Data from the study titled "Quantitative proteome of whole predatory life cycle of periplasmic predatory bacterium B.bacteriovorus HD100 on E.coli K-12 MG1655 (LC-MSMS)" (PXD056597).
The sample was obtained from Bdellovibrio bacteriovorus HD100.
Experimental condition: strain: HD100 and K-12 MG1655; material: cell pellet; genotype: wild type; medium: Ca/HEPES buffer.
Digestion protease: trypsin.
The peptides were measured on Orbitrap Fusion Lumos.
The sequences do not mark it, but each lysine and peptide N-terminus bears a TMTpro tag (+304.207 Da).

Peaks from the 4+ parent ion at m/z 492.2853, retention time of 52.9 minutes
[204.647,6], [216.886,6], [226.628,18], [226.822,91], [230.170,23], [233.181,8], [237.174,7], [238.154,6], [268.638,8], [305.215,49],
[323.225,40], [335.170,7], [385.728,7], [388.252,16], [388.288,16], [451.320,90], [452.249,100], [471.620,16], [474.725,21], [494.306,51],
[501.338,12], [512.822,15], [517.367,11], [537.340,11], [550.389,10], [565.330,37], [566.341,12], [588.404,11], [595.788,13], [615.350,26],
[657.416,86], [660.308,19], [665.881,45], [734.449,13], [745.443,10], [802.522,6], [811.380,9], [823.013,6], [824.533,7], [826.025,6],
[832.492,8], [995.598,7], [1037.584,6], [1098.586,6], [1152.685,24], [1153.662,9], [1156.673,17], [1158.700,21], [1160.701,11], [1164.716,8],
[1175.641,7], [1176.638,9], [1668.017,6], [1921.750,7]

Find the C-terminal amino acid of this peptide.
That is lysine (K).

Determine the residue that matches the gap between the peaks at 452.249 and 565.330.
The step is 113.081; leucine or isoleucine (L/I) has residue mass 113.084 and matches it.

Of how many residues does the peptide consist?
The peptide has 11 residues.

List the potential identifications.
M(ox)IATNQPRPWK
How sure: 0.99
Could also be: none

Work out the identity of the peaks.
305.215  whole tag
451.320  y1
452.249  b1
494.306  y5++
501.338  b2-CH4SO
537.340  a2
565.330  b2
615.350  y7++
665.881  y8++
734.449  y3

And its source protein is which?
NADH-quinone oxidoreductase subunit B (nuoB, Q6MIR4), residues 167 to 177.

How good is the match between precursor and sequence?
Theoretical m/z = 492.2852, thus error = +0.3 ppm.

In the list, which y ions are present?
y1, y3, y5, y7 and y8.

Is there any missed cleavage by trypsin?
Zero missed sites.